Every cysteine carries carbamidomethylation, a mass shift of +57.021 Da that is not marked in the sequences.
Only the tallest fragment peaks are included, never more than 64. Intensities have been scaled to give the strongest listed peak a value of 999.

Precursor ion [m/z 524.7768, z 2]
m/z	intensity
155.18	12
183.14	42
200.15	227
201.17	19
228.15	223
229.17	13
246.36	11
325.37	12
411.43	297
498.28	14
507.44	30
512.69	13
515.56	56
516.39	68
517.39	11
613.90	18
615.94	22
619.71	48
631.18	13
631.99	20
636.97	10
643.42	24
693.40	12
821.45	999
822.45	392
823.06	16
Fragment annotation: y6 = 821.45, y6^2+ = 411.43, b2 +NL = 228.15, a2 = 200.15, y6 M+1 = 822.45
Potential peptides: {"NLPWYEVK": "highly likely, 90%"}
Modified residues: none; Molecular formula: C51H73N11O13; Calculated monoisotopic mass: 1047.5389 Da; Precursor mass error: +0.1 ppm; Explained intensity: 82%; Cleavages seen: 1 of 7; Measured neutral mass: 1047.539 Da

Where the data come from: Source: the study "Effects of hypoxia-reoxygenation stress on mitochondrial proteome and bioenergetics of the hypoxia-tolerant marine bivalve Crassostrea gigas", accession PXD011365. Derived from Magallana gigas. Protease for the digest: trypsin. Expect fragment mass errors of up to 0.5 m/z.